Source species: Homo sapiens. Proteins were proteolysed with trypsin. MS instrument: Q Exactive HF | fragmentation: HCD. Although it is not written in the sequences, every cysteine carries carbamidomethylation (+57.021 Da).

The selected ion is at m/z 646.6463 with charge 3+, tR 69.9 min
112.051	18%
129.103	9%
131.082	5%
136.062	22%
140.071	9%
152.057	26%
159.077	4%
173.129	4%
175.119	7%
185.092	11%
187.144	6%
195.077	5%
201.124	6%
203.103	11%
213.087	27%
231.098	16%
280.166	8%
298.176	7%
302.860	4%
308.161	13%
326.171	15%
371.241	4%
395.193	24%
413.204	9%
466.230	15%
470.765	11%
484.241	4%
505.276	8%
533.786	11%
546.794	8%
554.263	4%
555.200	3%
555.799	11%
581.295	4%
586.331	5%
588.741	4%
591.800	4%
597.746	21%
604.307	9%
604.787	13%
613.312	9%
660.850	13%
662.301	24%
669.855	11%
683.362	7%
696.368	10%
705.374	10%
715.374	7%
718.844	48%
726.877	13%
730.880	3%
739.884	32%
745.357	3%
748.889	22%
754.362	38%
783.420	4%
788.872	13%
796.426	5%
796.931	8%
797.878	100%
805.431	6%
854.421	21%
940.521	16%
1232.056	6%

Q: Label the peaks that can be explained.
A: y1 +R = 175.119 | y3 +PV = 371.241 | y5 +NT = 586.331 | y6 +E = 715.374 | y8 +PK = 940.521 | y8^2+ = 470.765 | y9^2+ +S[+79.9663] = 554.263 | y10^2+ +T = 604.787 | y11^2+ +D = 662.301 | y12^2+ +I = 718.844 | y13^2+ +A = 754.362 | y14^2+ +S = 797.878 | y15^2+ +I = 854.421 | b2 +ET = 231.098 | y9-98^2+ = 505.276 | y10-98^2+ = 555.799 | y11-98^2+ = 613.312 | y12-98^2+ = 669.855 | y13-98^2+ = 705.374 | y13-18^2+ = 745.357 | y14-98^2+ = 748.889 | y14-18^2+ = 788.872 | y15-98^2+ = 805.431 | b2-18 = 213.087 | b3-18 = 326.171 | b4-18 = 413.204 | b5-18 = 484.241 | a2 = 203.103 | internal SA-28 = 131.082 | internal SA = 159.077 | internal IS-28 = 173.129 | internal IS = 201.124 | internal TPV-18 = 280.166 | internal TPV = 298.176

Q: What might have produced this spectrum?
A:
  ETISAIDTS[+79.9663]PKENTPVR (confidence 0.99)

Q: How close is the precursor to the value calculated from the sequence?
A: The deviation from the calculated m/z of 646.6454 is +1.4 ppm.